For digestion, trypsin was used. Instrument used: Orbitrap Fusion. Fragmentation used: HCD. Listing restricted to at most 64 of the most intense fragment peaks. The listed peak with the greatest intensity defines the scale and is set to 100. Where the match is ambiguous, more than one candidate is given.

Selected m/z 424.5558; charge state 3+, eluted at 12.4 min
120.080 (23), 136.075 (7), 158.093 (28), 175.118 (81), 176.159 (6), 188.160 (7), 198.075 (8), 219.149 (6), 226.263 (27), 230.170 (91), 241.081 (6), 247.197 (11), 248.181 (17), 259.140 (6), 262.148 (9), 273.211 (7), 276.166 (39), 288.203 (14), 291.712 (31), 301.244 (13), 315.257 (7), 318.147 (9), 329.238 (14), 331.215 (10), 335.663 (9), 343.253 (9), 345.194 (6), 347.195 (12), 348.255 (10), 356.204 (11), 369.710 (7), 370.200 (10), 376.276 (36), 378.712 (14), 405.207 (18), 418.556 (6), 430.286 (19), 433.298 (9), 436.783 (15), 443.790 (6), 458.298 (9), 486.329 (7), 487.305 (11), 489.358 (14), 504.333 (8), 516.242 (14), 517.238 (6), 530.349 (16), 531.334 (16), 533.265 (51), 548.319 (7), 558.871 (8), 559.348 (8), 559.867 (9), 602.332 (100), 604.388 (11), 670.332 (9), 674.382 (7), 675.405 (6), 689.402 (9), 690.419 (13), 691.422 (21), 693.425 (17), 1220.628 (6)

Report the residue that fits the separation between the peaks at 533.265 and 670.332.
Delta = 137.067; match: histidine (H) (residue mass 137.059).

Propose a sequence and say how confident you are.
[+229.1629]-VTGDHQETR
Confidence in the match: secure

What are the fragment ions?
602.332 -> b4, 230.170 -> intact tag, 175.118 -> y1, 533.265 -> y4, 276.166 -> y2, 158.093 -> y1-NH3, 430.286 -> b2, 405.207 -> y3, 516.242 -> y4-NH3, 329.238 -> b1, 301.244 -> a1, 487.305 -> b3, 370.200 -> b5^2, 670.332 -> y5, 335.663 -> y5^2, 418.556 -> parent-H2O^3, 259.140 -> y2-NH3